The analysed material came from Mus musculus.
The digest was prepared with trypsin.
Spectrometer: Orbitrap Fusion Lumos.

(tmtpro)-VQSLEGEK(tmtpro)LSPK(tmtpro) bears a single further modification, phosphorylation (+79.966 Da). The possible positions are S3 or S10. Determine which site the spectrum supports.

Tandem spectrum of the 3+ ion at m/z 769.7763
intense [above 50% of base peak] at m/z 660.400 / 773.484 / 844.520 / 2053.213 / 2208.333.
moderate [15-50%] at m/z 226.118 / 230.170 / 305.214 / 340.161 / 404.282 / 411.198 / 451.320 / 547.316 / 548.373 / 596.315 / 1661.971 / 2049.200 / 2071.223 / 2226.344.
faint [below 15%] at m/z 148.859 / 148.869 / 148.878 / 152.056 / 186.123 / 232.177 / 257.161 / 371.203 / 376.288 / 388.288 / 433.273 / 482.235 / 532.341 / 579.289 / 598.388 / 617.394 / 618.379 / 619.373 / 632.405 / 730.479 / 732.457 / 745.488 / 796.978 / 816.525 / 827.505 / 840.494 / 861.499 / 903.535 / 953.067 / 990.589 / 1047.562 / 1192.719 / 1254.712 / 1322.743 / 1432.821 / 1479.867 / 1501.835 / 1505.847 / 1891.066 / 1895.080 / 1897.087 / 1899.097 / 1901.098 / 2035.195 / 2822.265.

The location is S10: (tmtpro)-VQSLEGEK(tmtpro)LS(ph)PK(tmtpro). Fits S10, not S3: b9²⁺ at 796.978, b5 at 861.499 and b8 at 1479.867.

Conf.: almost certain, 99%
Fragment annotation: tag ion (305.21) | a1 (376.29) | b1 (404.28) | y1 (451.32) | b2 (532.34) | y2 (548.37) | y3-H3PO4 (617.39) | b3 (619.37) | y4-H3PO4 (730.48) | b4 (732.46) | b9²⁺ (796.98) | b5 (861.50) | y11-H3PO4²⁺ (903.54) | b7 (1047.56) | b8 (1479.87) | b10-H3PO4 (1661.97)